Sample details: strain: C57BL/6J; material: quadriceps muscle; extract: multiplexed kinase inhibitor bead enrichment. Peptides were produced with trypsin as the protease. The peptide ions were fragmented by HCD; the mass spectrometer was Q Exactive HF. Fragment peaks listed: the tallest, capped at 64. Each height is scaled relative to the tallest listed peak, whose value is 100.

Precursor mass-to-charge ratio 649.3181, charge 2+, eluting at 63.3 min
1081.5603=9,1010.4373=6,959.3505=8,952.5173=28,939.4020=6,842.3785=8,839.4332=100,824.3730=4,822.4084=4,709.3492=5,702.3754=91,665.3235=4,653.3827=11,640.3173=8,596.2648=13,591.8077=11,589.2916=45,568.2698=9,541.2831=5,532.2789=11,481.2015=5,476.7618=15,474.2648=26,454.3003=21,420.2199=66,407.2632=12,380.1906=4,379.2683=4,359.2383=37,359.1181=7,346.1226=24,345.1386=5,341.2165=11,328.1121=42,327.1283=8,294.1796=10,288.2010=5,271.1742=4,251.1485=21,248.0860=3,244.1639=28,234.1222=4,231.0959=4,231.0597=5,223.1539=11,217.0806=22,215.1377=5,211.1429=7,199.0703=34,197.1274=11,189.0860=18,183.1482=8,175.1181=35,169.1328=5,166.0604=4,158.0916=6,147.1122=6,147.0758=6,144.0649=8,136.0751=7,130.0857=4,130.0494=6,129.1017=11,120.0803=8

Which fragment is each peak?
y1 +R (175.12) | y2 +L (288.20) | y3 +A (359.24) | y4 +D (474.26) | y5 +D (589.29) | y6 +L (702.38) | y7 +H (839.43) | y7^2 (420.22) | y8 +L (952.52) | y8^2 (476.76) | y9 +Q(deam) (1081.56) | y9^2 (541.28) | y10^2 +T (591.81) | b2 +DT (217.08) | b3 +Q(deam) (346.12) | b5 +LH (596.26) | b6 +L (709.35) | b7 +D (824.37) | b8 +D (939.40) | b9 +A (1010.44) | y1-NH3 (158.09) | y2-NH3 (271.17) | y7-NH3 (822.41) | y9-H2O^2 (532.28) | b2-H2O (199.07) | b3-H2O (328.11) | a2 (189.09) | a5 (568.27) | precursor-H2O^2 (640.32) | LH-CO internal (223.15) | DD internal (231.06) | TQ(deam) internal (231.10) | LH internal (251.15) | Q(deam)LH internal (380.19) | HLDD internal (481.20)

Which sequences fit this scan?
DTQ(deam)LHLDDALR
How sure: 99%
Could also be: none found

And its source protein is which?
Myosin-2 (Myh2, G3UW82), residues 1659 to 1669 (shared; other genes: 4).

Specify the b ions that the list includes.
b2, b3, b5, b6, b7, b8 and b9.

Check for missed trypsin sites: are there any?
None present.